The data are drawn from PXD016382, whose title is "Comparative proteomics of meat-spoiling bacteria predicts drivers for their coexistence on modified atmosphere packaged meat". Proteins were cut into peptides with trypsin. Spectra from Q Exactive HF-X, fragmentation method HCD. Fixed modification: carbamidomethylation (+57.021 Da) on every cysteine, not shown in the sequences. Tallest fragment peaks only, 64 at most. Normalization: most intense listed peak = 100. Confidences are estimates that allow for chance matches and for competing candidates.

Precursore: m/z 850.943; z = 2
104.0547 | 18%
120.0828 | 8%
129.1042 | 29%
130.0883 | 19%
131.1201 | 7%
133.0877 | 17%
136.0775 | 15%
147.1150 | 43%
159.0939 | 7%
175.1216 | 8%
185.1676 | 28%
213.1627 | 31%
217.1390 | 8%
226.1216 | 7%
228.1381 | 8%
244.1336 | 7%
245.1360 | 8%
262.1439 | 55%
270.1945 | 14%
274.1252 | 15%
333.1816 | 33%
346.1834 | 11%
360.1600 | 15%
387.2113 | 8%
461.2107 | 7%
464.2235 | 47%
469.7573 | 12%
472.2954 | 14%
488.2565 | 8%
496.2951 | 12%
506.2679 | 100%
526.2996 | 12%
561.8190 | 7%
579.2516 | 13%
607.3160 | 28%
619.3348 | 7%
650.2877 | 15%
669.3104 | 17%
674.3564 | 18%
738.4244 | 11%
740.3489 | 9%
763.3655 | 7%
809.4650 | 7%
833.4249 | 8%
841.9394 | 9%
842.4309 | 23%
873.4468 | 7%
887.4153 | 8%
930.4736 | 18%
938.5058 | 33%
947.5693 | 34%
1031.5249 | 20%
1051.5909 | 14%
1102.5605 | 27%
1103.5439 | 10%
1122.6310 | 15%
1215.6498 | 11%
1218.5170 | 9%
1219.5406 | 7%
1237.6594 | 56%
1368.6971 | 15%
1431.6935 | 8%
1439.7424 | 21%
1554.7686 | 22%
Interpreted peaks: {"immonium M": 104.0547, "y1-H2O": 129.1042, "y1-NH3": 130.0883, "y1": 147.1150, "y2-H2O": 244.1336, "y2": 262.1439, "b2": 270.1945, "y3": 333.1816, "y4": 464.2235, "b8++": 469.7573, "b4": 496.2951, "b9++": 526.2996, "b10++": 561.8190, "y5": 579.2516, "b11++": 619.3348, "y6": 650.2877, "b6": 738.4244, "b7": 809.4650, "precursor-H2O++": 841.9394, "precursor-NH3++": 842.4309, "b8": 938.5058, "b9": 1051.5909, "b10": 1122.6310, "b11": 1237.6594, "b12": 1368.6971, "y13": 1431.6935, "b13": 1439.7424, "b14": 1554.7686}
Likeliest peptide: RIPEIEAEIADMADK 99%
Elemental formula: C72H121N19O26S; Calculated mass: 1699.8451 Da; Matched intensity: 51%; Bonds covered: 11 of 14; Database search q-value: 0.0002